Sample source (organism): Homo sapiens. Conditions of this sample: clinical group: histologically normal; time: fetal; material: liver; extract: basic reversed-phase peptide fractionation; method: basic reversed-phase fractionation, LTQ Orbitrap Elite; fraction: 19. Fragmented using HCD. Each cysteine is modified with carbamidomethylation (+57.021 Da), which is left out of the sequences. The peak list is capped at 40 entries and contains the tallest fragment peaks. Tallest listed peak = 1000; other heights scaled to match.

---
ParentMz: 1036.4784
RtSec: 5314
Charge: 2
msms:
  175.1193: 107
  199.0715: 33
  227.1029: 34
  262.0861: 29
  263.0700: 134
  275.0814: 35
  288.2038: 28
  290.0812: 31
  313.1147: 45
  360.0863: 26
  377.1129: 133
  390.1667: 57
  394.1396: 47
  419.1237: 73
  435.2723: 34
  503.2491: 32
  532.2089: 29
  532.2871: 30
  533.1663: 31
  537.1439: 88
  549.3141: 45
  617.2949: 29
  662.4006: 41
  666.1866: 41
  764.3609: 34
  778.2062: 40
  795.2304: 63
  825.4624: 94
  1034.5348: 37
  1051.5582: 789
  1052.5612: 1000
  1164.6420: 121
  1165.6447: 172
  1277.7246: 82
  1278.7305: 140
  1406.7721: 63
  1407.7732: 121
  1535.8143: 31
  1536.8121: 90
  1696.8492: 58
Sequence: M[+15.9949]DNCEELIPEYLNFIR
Confidence in the match: 99%
Modifications: oxidation on M1
Chemical formula: C90H138N22O30S2
Calculated mass: 2070.9391 Da
Precursor mass error: +1.5 ppm
Matched intensity: 89%
Bond coverage: 13 of 15
Neutral mass: 2070.942 Da
Order taken from the database: M1-D2, P9-E10
Fragment annotation:
175.12	y1
288.20	y2
435.27	y3
549.31	y4
662.40	y5
825.46	y6
1051.56	y8
1164.64	y9
1277.72	y10
1406.77	y11
1535.81	y12
263.07	b2
377.11	b3
537.14	b4
666.19	b5
795.23	b6
532.29	y4-NH3
1034.53	y8-NH3
199.07	b2-CH4SO
313.11	b3-CH4SO
360.09	b3-NH3
778.21	b6-NH3
227.10	int PE
262.09	int CE-CO
275.08	int NC
290.08	int CE
390.17	int PEY
419.12	int CEE
503.25	int IPEY
532.21	int CEEL
533.17	int NCEE
617.29	int PEYLN
764.36	int PEYLNF
1052.56	y8 13C
1165.64	y9 13C